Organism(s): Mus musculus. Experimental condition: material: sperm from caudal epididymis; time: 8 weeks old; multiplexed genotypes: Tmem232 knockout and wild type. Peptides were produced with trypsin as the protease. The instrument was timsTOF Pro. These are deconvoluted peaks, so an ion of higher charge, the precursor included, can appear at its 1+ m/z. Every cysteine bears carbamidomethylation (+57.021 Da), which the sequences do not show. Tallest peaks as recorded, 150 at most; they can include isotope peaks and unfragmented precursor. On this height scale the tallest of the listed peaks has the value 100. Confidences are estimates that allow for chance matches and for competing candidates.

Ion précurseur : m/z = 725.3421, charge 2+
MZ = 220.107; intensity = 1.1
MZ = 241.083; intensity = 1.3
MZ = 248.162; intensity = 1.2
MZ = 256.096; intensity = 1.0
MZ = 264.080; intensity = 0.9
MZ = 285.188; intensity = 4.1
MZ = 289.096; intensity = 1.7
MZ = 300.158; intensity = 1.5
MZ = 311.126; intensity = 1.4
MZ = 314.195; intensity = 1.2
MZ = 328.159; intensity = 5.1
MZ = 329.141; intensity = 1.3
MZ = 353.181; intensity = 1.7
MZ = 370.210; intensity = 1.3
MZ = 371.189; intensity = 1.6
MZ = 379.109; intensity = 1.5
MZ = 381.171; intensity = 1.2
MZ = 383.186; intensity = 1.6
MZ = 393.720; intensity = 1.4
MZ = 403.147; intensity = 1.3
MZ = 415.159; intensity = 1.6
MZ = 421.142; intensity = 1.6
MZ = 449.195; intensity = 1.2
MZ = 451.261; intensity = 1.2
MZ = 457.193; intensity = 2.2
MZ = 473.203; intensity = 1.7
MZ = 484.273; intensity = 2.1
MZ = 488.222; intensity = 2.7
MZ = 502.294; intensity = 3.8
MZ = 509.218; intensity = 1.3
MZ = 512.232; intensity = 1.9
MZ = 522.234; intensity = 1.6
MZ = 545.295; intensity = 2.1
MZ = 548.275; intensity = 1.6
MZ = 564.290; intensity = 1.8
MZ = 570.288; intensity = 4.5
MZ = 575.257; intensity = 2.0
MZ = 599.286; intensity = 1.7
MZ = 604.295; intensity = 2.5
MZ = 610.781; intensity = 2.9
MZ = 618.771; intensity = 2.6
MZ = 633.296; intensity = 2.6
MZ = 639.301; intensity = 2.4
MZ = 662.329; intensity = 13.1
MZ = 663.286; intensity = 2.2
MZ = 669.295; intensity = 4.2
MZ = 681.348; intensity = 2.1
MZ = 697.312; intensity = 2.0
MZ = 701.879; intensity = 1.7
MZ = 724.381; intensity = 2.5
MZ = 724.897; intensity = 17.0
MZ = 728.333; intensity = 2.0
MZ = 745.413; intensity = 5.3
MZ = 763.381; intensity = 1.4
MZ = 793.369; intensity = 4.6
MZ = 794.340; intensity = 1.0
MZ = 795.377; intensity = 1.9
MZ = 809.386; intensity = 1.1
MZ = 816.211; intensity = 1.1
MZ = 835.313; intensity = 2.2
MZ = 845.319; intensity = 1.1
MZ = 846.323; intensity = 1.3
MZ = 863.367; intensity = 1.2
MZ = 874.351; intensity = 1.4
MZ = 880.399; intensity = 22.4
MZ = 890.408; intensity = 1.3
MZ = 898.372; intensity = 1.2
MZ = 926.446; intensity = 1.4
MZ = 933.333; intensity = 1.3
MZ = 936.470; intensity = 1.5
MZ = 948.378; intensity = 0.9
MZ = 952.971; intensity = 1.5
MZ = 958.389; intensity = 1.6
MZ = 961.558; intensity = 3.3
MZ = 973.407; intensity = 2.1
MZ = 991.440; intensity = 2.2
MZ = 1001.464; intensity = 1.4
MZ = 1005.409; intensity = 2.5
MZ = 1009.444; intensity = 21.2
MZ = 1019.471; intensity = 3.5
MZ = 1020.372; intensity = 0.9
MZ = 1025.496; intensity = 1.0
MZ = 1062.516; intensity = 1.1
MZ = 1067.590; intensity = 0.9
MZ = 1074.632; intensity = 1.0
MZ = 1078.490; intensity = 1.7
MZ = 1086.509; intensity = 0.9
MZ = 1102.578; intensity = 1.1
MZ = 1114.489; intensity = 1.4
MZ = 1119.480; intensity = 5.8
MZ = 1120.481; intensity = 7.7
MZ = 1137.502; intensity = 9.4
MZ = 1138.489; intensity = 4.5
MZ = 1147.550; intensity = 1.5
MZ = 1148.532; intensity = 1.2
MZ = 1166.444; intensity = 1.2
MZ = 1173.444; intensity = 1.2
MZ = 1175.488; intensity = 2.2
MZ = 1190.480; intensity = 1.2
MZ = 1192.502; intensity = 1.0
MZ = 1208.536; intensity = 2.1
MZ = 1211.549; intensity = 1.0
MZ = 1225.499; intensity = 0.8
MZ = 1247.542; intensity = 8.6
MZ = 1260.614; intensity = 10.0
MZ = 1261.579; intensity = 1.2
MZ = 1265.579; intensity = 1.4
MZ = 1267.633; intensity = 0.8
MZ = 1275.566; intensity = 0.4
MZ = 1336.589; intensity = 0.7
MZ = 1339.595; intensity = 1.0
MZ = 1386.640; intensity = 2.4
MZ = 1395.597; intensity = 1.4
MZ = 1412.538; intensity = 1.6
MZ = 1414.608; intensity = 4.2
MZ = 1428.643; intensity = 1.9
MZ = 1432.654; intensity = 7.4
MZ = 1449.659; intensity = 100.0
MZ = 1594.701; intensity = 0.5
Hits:
1) LAGAQESMCQQVK 0.99
Mods: only the fixed ones
Theoretical neutral mass: 1448.6752 Da
Precursor mass error: -3.8 ppm
Explained intensity: 26%
Bond coverage: 8 of 12
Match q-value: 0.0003
Protein match: Huntingtin-interacting protein 1 (Hip1, Q8VD75)
Residues: 597-609
Protein's organism: Mus musculus
Neutral mass: 1448.670 Da
Order taken from the database: A2-G3, Q10-K13
Annotated peaks:
  328.159 internal AGAQ
  379.109 internal SMC
  502.294 y4
  570.288 b6
  662.329 y5
  793.369 y6
  863.367 y7-NH3
  880.399 y7
  991.440 y8-H2O
  1009.444 y8
  1120.481 y9-NH3
  1137.502 y9
  1208.536 y10
  1247.542 y11-H2O
  1336.589 y12